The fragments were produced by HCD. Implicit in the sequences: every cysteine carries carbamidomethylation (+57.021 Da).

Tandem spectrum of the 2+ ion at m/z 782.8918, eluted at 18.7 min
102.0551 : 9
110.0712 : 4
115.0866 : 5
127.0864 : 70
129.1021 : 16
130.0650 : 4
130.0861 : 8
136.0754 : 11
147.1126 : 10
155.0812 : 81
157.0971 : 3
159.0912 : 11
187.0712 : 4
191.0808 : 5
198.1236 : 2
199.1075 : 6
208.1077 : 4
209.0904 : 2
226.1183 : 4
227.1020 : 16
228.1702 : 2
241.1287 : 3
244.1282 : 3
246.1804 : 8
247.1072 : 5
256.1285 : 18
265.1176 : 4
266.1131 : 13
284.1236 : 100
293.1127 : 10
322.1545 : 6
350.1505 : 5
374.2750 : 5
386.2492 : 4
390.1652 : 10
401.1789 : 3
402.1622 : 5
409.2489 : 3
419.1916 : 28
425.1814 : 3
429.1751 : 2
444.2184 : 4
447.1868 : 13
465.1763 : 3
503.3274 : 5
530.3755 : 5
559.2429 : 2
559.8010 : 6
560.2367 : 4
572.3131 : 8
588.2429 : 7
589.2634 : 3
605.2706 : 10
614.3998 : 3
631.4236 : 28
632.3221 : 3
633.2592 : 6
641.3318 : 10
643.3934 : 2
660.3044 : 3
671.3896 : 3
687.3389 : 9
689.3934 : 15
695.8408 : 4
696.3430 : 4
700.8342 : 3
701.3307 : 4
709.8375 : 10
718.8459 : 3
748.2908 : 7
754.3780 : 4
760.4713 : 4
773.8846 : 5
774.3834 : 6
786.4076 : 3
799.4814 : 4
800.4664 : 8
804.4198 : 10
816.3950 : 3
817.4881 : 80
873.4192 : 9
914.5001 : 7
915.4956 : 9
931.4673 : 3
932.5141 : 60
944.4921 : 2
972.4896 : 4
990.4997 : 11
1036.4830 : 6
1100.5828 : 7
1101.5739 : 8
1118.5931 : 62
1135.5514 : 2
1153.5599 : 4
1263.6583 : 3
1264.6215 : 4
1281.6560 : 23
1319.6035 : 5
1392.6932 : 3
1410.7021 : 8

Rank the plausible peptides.
- GPEYWDGETRKVK 99%

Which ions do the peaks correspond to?
y1 at 147.11 | y2 at 246.18 | y3 at 374.28 | y4 at 530.38 | y5 at 631.42 | y6 at 760.47 | y7 at 817.49 | y7++ at 409.25 | y8 at 932.51 | y9 at 1118.59 | y9++ at 559.80 | y10 at 1281.66 | y10++ at 641.33 | y11 at 1410.70 | y12++ at 754.38 | b2 at 155.08 | b3 at 284.12 | b4 at 447.19 | b5 at 633.26 | b6 at 748.29 | b11 at 1319.60 | b11++ at 660.30 | b12++ at 709.84 | y1-H2O at 129.10 | y1-NH3 at 130.09 | y2-H2O at 228.17 | y5-NH3 at 614.40 | y7-H2O at 799.48 | y7-NH3 at 800.47 | y8-H2O at 914.50 | y8-NH3 at 915.50 | y9-H2O at 1100.58 | y9-NH3 at 1101.57 | y10-NH3 at 1264.62 | y10-H2O++ at 632.32 | y11-H2O at 1392.69 | b3-H2O at 266.11 | b4-H2O at 429.18 | b12-H2O++ at 700.83 | b12-NH3++ at 701.33 | a2 at 127.09 | a3 at 256.13 | a4 at 419.19 | a5 at 605.27 | parent-H2O++ at 773.88 | parent-NH3++ at 774.38 | internal-GE at 187.07 | internal-PE-CO at 199.11 | internal-PE-H2O at 209.09 | internal-PE at 227.10 | internal-EY-CO at 265.12 | internal-EY at 293.11 | internal-YW-CO at 322.15 | internal-YW at 350.15 | internal-TRK at 386.25 | internal-PEY at 390.17 | internal-GETR at 444.22 | internal-YWD at 465.18 | Imm-E at 102.06 | Imm-Y at 136.08 | Imm-W at 159.09

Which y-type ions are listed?
y1, y2, y3, y4, y5, y6, y7, y8, y9, y10, y11 and y12.

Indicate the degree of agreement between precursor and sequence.
The theoretical value, m/z 782.8914, yields a relative error of +0.6 ppm.

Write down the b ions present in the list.
b2, b3, b4, b5, b6, b11 and b12.